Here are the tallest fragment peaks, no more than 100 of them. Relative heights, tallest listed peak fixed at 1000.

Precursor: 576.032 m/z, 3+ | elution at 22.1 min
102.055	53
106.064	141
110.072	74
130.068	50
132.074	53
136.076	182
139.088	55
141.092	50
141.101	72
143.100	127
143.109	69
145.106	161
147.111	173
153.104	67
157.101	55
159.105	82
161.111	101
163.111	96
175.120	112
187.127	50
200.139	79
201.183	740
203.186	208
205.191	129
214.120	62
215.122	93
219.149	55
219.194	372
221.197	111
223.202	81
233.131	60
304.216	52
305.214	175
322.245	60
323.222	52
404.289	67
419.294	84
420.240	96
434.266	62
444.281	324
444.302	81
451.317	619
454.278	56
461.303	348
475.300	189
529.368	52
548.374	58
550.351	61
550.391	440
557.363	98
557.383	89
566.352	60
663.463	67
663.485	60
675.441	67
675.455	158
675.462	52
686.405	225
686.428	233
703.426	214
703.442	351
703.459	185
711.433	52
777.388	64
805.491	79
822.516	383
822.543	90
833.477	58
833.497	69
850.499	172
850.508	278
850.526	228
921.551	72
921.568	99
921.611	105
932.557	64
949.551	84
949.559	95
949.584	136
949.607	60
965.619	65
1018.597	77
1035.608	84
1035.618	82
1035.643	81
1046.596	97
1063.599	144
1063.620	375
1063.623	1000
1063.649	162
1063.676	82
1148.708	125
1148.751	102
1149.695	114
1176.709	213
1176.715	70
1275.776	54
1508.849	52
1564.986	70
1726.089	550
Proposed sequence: [iTRAQ8plex]-RIEFVNLVK[iTRAQ8plex]
Confidence: very strong, 99%
Other candidates: none in contention
Calculated mass: 1725.0762 Da; Explained intensity: 32%; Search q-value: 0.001; Order not fixed by the main ion series: R1-E3
Fragment annotation: 451.317 [y1], 1726.089 [precursor], 550.391 [y2], 822.516 [a4], 1063.620 [b6], 703.442 [b3], 850.508 [b4], 686.405 [b3-NH3], 1176.709 [b7], 475.300 [b5(2+)], 305.214 [tag ion], 949.584 [b5], 1148.708 [a7], 557.363 [b2-NH3], 1046.596 [b6-NH3], 663.463 [y3], 675.441 [a3], 932.557 [b5-NH3], 833.477 [b4-NH3], 1275.776 [b8], 102.055 [imm. E]

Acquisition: The sample was obtained from Arachis hypogaea. Recorded for this sample: run type: fraction series; material: shell; extract: high-pH reversed-phase peptide fraction; itraq channels: mixed treatment conditions. Enzyme used for proteolysis: trypsin. Mass spectrometer: TripleTOF 5600.